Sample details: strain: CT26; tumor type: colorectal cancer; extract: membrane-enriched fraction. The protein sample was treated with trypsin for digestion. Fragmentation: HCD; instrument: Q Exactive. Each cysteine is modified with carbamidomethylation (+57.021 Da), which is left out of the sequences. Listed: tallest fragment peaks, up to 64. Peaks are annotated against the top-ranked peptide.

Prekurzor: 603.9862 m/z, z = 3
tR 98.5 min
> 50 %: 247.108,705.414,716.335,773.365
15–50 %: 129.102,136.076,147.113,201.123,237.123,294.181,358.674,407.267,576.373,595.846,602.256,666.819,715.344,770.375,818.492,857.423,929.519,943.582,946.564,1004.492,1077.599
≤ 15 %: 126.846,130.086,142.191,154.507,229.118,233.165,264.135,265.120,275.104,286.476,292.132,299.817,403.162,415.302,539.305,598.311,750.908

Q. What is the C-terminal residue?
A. That is lysine (K).

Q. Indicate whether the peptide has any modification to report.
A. None.

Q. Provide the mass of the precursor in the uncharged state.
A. With 1.00728 as the proton mass, (m/z − 1.00728) × 3 = 1808.937 Da.

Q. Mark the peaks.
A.
b6-NH3 716.335
y6 705.414
y7 818.492
y5 576.373
y8 946.564
Y immonium 136.076
b6-H2O 715.344
y1 147.113
y8-NH3 929.519
y1-H2O 129.102
y9 1077.599
b5-H2O 602.256
y10²⁺ 595.846
b3-NH3 403.162
a2 264.135
y13-H2O²⁺ 750.908
y9²⁺ 539.305
precursor-NH3³⁺ 598.311
y1-NH3 130.086
b2 292.132
b2-NH3 275.104

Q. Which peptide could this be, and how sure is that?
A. QYQEALMQLESTLKK (0.99)

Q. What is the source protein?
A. Cytochrome P450 20A1 (Cyp20a1, Q8BKE6), residues 223 to 237.

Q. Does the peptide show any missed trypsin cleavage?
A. 1 altogether: after K14.

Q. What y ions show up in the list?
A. y1, y5, y6, y7, y8, y9 and y10.

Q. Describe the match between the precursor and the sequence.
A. By calculation the m/z is 603.9854, which means an error of +1.4 ppm.